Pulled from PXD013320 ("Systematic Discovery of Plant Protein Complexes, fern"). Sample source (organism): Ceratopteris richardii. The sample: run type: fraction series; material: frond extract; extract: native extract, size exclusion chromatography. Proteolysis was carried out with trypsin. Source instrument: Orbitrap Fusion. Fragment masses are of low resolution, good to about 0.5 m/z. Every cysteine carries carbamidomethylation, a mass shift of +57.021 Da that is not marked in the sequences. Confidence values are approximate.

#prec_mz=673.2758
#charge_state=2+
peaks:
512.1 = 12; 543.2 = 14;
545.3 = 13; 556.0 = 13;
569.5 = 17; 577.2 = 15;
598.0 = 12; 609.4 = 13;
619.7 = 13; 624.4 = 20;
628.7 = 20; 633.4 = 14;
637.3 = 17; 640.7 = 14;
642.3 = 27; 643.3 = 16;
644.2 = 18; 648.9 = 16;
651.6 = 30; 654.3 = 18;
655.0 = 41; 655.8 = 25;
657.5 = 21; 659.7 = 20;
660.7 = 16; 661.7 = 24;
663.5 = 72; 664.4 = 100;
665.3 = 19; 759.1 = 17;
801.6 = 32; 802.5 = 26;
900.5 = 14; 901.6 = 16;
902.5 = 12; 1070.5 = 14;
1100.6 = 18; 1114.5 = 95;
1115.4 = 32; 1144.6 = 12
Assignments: y4 543.2; y5-H2O 654.3; precursor-H2O++ 664.4
Likeliest peptide: TEAAADDEHCAR
P(correct): 0.90
Calculated monoisotopic mass: 1344.5364 Da; Error: +0.4 ppm; Matched intensity: 14%; Cleavages seen: 1 of 11; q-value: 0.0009; Protein match: HSF-type DNA-binding domain-containing protein (KP509_08G010100, A0A8T2UA94); Location: 630-641; Species: Ceratopteris richardii; Order not shown by the fragments: T1-E8, H9-R12